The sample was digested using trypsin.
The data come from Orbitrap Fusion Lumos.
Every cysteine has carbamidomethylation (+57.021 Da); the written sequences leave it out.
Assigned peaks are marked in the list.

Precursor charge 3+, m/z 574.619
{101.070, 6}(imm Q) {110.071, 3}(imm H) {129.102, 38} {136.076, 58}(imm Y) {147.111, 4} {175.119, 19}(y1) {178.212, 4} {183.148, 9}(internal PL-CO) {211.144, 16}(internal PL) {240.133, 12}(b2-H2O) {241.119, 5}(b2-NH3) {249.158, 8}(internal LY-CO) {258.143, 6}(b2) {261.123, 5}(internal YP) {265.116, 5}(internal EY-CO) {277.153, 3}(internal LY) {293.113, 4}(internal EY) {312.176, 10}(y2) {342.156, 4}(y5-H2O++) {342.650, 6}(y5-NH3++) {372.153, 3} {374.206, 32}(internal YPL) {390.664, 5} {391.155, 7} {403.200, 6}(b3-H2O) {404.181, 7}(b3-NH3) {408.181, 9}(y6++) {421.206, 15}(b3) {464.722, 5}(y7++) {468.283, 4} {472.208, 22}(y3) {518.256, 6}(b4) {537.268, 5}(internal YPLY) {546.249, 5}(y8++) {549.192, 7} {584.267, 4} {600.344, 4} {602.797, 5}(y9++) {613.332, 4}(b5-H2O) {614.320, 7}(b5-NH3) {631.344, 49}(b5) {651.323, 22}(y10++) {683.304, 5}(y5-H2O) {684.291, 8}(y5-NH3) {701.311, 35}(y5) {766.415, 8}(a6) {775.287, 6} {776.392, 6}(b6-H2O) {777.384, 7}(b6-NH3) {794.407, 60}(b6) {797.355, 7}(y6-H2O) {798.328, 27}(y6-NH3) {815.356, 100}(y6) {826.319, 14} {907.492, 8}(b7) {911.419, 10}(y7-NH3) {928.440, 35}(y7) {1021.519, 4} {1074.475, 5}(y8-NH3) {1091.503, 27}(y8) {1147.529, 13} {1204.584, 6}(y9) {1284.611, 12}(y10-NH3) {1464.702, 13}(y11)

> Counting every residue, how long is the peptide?
The peptide is 13 residues long.

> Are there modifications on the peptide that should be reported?
Modifications to report: none.

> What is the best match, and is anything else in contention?
1. KEYPLYINQTCHR | firm, 99%

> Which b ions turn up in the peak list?
b2, b3, b4, b5, b6 and b7.

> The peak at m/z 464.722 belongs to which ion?
The peak at m/z 464.722 belongs to y7++, i.e. the last 7 residues (INQTCHR), charge 2+.

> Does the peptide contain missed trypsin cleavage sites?
No cut occurred after K1, so the count is 1.